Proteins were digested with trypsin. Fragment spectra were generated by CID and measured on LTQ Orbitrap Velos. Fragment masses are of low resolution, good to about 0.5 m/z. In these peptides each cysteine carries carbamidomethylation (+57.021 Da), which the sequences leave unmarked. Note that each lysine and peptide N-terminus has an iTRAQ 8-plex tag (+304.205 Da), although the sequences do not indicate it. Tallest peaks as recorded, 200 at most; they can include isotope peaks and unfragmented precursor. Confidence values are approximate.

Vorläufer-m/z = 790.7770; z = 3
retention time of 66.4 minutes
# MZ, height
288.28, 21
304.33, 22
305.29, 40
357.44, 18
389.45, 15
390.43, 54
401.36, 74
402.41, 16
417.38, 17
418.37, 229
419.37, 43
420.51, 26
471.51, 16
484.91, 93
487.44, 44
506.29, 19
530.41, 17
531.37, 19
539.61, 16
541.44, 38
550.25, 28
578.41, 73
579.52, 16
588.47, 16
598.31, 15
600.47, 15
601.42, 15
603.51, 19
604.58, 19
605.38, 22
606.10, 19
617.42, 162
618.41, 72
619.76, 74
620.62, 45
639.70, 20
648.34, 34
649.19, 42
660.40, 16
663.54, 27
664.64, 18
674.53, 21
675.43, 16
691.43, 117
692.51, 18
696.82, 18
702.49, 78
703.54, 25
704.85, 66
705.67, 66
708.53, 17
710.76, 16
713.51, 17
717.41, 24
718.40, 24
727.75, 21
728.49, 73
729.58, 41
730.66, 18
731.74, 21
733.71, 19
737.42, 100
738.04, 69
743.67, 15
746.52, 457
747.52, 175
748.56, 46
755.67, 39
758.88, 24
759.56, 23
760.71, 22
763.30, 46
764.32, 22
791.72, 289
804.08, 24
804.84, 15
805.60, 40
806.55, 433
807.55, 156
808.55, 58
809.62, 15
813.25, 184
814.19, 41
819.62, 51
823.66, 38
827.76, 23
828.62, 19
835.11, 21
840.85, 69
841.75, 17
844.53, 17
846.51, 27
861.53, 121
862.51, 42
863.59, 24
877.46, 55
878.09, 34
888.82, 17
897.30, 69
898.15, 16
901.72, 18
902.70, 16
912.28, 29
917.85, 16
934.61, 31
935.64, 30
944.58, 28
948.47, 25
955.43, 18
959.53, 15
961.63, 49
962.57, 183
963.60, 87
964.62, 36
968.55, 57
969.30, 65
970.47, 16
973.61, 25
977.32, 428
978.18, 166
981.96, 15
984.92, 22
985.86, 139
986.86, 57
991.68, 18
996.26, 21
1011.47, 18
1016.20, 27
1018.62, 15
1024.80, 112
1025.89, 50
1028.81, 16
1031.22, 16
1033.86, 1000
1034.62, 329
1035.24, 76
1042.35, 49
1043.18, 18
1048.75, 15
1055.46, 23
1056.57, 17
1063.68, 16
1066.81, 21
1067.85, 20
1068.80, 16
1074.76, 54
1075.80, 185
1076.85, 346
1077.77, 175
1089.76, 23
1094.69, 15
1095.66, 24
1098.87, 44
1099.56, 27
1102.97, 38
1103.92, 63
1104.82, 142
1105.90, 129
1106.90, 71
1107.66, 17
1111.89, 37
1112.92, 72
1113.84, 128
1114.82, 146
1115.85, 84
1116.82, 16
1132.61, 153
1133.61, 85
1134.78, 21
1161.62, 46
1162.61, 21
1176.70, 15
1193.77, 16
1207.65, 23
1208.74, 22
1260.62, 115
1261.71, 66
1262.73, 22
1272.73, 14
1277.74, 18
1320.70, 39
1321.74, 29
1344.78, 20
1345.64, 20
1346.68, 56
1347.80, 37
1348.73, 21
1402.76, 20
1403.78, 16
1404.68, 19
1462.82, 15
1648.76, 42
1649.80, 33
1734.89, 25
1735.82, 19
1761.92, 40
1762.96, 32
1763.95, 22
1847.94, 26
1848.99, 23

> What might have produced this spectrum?
ICIDKGLTDESEILR
Match confidence: 99%

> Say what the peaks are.
y6 = 746.52 | b4 = 806.55 | y14^2+ = 977.32 | b1 = 418.37 | y9 = 1075.80 | b9^2+ = 813.25 | y8 = 962.57 | y6 13C = 747.52 | y5 = 617.42 | b4 13C = 807.55 | y10 = 1132.61 | b12^2+ = 985.86 | y7 = 861.53 | b3 = 691.43 | y8 13C = 963.60 | y10 13C = 1133.61 | y3 = 401.36 | b2 = 578.41 | y6-H2O = 728.49 | y5 13C = 618.41 | a1 = 390.43 | b1 13C = 419.37 | y7 13C = 862.51 | y6-H2O 13C = 729.58 | b8^2+ = 755.67 | a3 = 663.54 | y2 = 288.28 | b3 13C = 692.51 | y3 13C = 402.41 | b2 13C = 579.52

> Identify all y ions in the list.
y2, y3, y5, y6, y7, y8, y9, y10 and y14.

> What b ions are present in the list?
b1, b2, b3, b4, b8, b9 and b12.

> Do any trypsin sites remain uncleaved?
1, after K5.

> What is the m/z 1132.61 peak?
m/z: 1132.61 | Ion: y10 | Description: the last 10 residues (GLTDESEILR), charge 1+